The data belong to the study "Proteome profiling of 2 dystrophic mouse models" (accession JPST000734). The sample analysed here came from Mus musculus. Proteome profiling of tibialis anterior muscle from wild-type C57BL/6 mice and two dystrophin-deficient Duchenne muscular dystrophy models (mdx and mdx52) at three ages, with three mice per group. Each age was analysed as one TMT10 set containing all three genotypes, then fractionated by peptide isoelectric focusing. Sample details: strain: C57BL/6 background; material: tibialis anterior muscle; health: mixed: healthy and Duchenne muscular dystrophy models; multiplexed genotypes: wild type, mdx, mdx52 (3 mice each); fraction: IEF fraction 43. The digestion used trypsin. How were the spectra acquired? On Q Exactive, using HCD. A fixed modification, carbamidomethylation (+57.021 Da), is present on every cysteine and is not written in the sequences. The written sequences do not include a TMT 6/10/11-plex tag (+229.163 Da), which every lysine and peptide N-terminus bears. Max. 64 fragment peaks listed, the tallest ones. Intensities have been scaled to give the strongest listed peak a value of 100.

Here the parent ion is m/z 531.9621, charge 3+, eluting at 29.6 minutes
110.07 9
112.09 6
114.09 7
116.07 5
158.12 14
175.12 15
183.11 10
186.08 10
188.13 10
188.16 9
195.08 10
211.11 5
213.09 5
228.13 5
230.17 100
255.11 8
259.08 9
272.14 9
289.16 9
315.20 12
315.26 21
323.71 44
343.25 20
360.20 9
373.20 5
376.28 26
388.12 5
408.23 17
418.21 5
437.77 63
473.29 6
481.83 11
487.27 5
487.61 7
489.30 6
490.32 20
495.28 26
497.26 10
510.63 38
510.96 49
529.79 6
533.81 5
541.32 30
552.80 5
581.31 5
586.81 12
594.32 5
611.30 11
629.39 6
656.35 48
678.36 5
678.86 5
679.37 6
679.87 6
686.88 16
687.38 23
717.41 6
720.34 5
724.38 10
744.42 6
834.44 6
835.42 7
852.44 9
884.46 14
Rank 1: LM(ox)DDLDRNK
ID confidence: 99%
Modified residues: oxidation on M2; Molecular formula: C61[13C]8H118N16[15N]2O22S; Error: +2.9 ppm; Share of listed intensity explained: 60%; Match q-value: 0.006; From protein: Protein S100-A6 (S100a6, P14069); Location: 56-64; Residues whose order the peaks leave open: L5-D6
Identified fragments: y1 = 376.28, y2 = 490.32, y3^2+ = 323.71, y5^2+ = 437.77, y6^2+ = 495.28, y7^2+ = 552.80, b1 = 343.25, b4 = 720.34, y2-17 = 473.29, y3-17 = 629.39, y3-17^2+ = 315.20, y4-17 = 744.42, b3-64 = 541.32, b4-64 = 656.35, b6-64 = 884.46, a1 = 315.26, parent-64^3+ = 510.63, imm. R-17 = 112.09, intact tag = 230.17, parent-64^3+ iso1 = 510.96